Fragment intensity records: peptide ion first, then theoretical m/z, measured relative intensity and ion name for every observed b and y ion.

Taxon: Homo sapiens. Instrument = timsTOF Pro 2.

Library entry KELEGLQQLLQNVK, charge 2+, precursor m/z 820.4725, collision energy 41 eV
488.2827 , 38 = y4
601.3668 , 33 = y5
714.4509 , 31 = y6
798.4356 , 25 = b7
842.5094 , 37 = y7
970.5680 , 31 = y8
1039.5782 , 38 = b9
1083.6521 , 46 = y9
1140.6736 , 100 = y10
1152.6624 , 66 = b10

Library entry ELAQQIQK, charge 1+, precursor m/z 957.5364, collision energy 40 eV
388.2554 , 39 = y3
442.2296 , 70 = b4
516.3140 , 65 = y4
570.2882 , 100 = b5
644.3726 , 95 = y5
683.3723 , 45 = b6
715.4097 , 58 = y6

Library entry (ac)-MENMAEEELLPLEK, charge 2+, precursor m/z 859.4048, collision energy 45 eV
276.1554 , 42 = y2
303.1009 , 30 = b2
417.1439 , 37 = b3
486.2922 , 100 = y4
548.1843 , 71 = b4
599.3763 , 78 = y5
619.2214 , 69 = b5
712.4603 , 37 = y6
748.2640 , 27 = b6
841.5029 , 30 = y7
877.3066 , 70 = b7
970.5455 , 28 = y8
1006.3492 , 31 = b8
1099.5881 , 24 = y9
1170.6252 , 29 = y10

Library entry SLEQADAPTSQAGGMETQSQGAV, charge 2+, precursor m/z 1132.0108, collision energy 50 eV
374.2034 , 64 = y4
529.2617 , 96 = b5
644.2886 , 73 = b6
690.3417 , 66 = y7
715.3257 , 73 = b7
819.3843 , 100 = y8
1128.5167 , 65 = b11
1263.5634 , 79 = y13
1548.6959 , 45 = y16

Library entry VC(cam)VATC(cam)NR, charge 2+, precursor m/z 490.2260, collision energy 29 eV
260.1064 , 82 = b2
359.1747 , 51 = b3
550.2402 , 91 = y4
621.2773 , 60 = y5
720.3458 , 99 = y6
880.3764 , 100 = y7

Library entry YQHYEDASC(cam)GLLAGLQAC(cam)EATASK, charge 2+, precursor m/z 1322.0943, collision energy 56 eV
406.2296 , 55 = y4
429.1881 , 100 = b3
477.2668 , 67 = y5
606.3093 , 37 = y6
766.3400 , 37 = y7
836.3210 , 23 = b6
837.3771 , 44 = y8
907.3581 , 34 = b7
965.4357 , 84 = y9
994.3901 , 39 = b8
1211.4423 , 42 = b10
1324.5262 , 27 = b11
1678.7529 , 40 = b15

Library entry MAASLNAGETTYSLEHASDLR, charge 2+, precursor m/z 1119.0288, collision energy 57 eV
490.2620 , 65 = y4
561.2991 , 63 = y5
588.2810 , 38 = b6
659.3181 , 16 = b7
698.3580 , 38 = y6
716.3396 , 68 = b8
827.4006 , 100 = y7
940.4847 , 48 = y8
1027.5167 , 70 = y9
1190.5801 , 17 = y10
1392.6754 , 53 = y12
1521.7180 , 33 = y13
1578.7395 , 53 = y14
1649.7766 , 7 = y15

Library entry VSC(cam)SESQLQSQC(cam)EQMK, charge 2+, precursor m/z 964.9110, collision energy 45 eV
695.2851 , 84 = y5
778.3036 , 58 = b7
823.3437 , 48 = y6
891.3876 , 69 = b8
910.3757 , 100 = y7
1019.4462 , 74 = b9
1038.4343 , 29 = y8
1151.5183 , 38 = y9
1279.5769 , 62 = y10
1366.6090 , 59 = y11
1394.5675 , 52 = b12
1495.6516 , 41 = y12

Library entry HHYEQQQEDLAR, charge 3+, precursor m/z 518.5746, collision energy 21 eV
438.1884 , 87 = b3
474.2671 , 86 = y4
540.7283 , 68 = b8 2+
603.3097 , 100 = y5
695.2896 , 37 = b5
731.3682 , 67 = y6
823.3482 , 73 = b6

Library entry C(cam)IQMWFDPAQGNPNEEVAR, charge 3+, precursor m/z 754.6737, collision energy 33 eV
402.1806 , 69 = b3
407.7063 , 100 = y7 2+
474.2671 , 37 = y4
533.2211 , 53 = b4
603.3097 , 48 = y5
641.3127 , 69 = y12 2+
719.3004 , 72 = b5
772.3604 , 66 = y14 2+
814.4053 , 89 = y7
866.3688 , 39 = b6
928.4483 , 17 = y8
930.9203 , 96 = y16 2+
981.3958 , 59 = b7
985.4697 , 75 = y9
1113.5283 , 98 = y10
1149.4856 , 86 = b9
1277.5442 , 90 = b10
1281.6182 , 35 = y12